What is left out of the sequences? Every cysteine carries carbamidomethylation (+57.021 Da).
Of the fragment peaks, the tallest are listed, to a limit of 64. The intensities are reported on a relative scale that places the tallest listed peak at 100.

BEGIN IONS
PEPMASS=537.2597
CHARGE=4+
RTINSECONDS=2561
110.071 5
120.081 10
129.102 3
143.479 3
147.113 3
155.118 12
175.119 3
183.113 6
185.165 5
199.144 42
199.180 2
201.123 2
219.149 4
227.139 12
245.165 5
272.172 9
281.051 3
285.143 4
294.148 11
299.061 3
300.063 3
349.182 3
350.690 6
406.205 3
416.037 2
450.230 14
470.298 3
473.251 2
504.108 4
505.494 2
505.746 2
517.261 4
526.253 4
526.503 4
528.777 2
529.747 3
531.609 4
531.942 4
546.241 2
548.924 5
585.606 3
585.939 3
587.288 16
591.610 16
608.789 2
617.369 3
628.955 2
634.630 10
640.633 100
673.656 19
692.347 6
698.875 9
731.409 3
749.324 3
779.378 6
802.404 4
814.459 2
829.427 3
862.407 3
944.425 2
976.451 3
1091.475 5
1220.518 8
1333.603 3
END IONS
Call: [Delta:H(2)C(2)]-TVFQSRDDINDEIHTSSR
Confidence in the match: medium
Precursor neutral mass: 2145.010 Da
Peak annotations: imm H 110.071 | imm F 120.081 | y1 175.119 | a2 199.144 | b2 227.139 | y5-H2O(2+) 285.143 | y5(2+) 294.148 | y3 349.182 | y6(2+) 350.690 | y7-H2O(2+) 406.205 | y4 450.230 | y17(4+) 505.494 | y17(4+) isotope 505.746 | y9(2+) 529.747 | y14(3+) 548.924 | y5 587.288 | y15(3+) 591.610 | y16(3+) 640.633 | y17(3+) 673.656

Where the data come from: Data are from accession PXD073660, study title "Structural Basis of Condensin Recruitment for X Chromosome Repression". This one is from Caenorhabditis elegans. Recorded for this sample: treatment: BS3 cross-linking; dose: 0.5 mM BS3; extract: in-gel trypsin digest of cross-linked bands. The digesting enzyme was trypsin. These spectra were measured on Orbitrap Ascend.